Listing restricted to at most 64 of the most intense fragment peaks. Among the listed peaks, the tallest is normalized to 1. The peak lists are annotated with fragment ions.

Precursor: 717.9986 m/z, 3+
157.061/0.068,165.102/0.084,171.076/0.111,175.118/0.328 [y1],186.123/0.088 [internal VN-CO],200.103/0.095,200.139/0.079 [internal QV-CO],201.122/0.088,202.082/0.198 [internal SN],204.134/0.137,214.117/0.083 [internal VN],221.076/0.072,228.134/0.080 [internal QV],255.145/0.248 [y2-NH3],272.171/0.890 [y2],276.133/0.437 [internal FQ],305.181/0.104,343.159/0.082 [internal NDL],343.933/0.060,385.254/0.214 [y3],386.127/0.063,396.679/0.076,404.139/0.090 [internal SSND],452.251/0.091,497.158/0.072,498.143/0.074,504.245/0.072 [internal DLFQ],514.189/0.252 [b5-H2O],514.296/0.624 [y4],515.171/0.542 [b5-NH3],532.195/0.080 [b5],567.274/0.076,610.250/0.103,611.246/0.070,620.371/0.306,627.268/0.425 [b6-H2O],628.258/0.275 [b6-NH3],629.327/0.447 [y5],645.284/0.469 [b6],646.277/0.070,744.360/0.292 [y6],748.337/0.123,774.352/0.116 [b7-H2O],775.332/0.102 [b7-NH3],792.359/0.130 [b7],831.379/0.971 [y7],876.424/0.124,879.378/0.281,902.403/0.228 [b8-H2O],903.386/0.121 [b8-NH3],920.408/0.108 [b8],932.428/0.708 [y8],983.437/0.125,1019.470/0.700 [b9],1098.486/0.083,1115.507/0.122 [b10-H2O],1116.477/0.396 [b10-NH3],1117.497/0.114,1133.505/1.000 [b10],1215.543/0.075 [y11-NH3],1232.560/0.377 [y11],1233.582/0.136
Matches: {"QSSNDLFQVNSTSDDEIPR": "99%"}
Elemental formula: C88H138N26O37
Calculated mass: 2150.9716 Da
Mass error: +1.1 ppm
Intensity explained: 80%
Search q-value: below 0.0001
Neutral mass: 2150.974 Da

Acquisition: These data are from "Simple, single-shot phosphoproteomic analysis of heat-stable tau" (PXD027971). The study's record names Macaca mulatta and Rattus norvegicus. Recorded for this sample: material: dorsolateral prefrontal cortex; time: 19.5 years of age; age group: aged, low tau phosphorylation; extract: heat-stable fraction, total lysate (unenriched). Enzyme used for proteolysis: trypsin. Data acquired on Q Exactive.